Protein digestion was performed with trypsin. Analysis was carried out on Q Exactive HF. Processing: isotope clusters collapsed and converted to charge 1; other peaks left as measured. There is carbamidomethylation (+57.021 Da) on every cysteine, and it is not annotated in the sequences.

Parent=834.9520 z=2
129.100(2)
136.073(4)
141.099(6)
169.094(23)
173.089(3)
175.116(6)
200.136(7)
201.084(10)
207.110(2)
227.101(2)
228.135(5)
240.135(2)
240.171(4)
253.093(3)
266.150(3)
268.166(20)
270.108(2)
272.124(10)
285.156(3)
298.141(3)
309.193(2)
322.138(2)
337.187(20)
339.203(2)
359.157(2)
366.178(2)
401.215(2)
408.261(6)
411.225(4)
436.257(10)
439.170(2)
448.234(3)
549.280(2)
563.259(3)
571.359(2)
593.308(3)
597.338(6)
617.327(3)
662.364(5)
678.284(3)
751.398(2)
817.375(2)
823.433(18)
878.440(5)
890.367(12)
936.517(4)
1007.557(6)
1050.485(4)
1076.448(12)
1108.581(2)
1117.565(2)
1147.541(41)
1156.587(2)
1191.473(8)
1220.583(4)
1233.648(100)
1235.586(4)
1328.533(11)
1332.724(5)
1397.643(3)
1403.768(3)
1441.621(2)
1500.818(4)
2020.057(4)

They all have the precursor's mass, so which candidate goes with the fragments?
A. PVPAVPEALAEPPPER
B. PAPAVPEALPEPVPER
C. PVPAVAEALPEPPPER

Candidate B. b and y ions that find a matching peak: 3 for A, 15 for B and 2 for C.

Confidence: 0.99
Ion assignments: 175.116 y1 +R | 401.215 y3 +PE | 597.338 y5 +PV | 823.433 y7 +PE | 936.517 y8 +L | 1007.557 y9 +A | 1233.648 y11 +PE | 617.327 y11++ | 1332.724 y12 +V | 1403.768 y13 +A | 1500.818 y14 +P | 169.094 b2 +PA | 266.150 b3 +P | 337.187 b4 +A | 436.257 b5 +V | 309.193 a4 | 408.261 a5 | 227.101 internal PE | 240.135 internal APA | 268.166 internal PAV | 298.141 internal PEA | 339.203 internal APAV | 411.225 internal PEAL